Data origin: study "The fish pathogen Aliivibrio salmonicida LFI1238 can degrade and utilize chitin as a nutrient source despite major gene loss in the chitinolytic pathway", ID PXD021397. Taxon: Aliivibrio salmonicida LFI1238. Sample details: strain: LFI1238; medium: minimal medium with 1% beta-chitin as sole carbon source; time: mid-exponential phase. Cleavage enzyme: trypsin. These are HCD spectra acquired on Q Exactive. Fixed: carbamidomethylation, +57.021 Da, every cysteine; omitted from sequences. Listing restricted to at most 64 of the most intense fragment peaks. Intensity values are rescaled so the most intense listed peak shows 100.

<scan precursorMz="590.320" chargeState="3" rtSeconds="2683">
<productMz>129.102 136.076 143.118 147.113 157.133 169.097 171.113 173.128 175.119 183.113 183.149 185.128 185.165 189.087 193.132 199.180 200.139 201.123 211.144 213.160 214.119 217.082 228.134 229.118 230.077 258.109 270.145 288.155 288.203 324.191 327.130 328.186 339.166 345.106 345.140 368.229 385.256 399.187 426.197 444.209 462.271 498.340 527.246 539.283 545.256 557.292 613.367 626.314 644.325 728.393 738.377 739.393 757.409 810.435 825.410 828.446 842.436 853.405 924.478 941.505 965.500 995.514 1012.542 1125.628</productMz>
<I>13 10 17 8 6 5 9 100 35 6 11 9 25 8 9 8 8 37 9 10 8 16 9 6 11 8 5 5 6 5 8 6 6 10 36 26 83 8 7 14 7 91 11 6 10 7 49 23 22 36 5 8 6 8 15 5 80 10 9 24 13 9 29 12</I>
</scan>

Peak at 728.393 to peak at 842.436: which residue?
A difference of 114.043 is observed; it matches asparagine (N), residue mass 114.043.

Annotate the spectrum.
y(1) 175.119
y(2) 288.203
y(3) 385.256
y(3)++ 193.132
y(4) 498.340
y(5) 613.367
y(6) 728.393
y(7) 842.436
y(8) 941.505
y(9) 1012.542
y(10) 1125.628
b(2) 201.123
b(3) 288.155
b(5) 545.256
b(6) 644.325
b(7) 757.409
b(8) 828.446
y(3)-NH3 368.229
y(7)-NH3 825.410
y(8)-NH3 924.478
y(9)-NH3 995.514
b(2)-H2O 183.113
b(3)-H2O 270.145
b(4)-H2O 399.187
b(5)-H2O 527.246
b(6)-H2O 626.314
b(7)-H2O 739.393
b(8)-H2O 810.435
a(2) 173.128
int AV-CO 143.118
int LA-CO 157.133
int AV 171.113
int LP-CO 183.149
int LA 185.128
int VL-CO 185.165
int SE-CO 189.087
int QV-CO 200.139
int LP 211.144
int VL 213.160
int VN 214.119
int SE 217.082
int QV 228.134
int DL 229.118
int ND 230.077
int EQ 258.109
int SEQ-H2O 327.130
int NDD 345.106
int SEQ 345.140
int SEQV 444.209

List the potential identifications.
SLSEQVLAVNDDLPIR
Estimated probability: 0.99

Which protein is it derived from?
Phosphoribosylaminoimidazole-succinocarboxamide synthase (purC, B6EMJ7), residues 2 to 17.

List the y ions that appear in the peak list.
y1, y2, y3, y4, y5, y6, y7, y8, y9 and y10.

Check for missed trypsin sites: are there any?
Zero.

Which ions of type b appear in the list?
b2, b3, b5, b6, b7 and b8.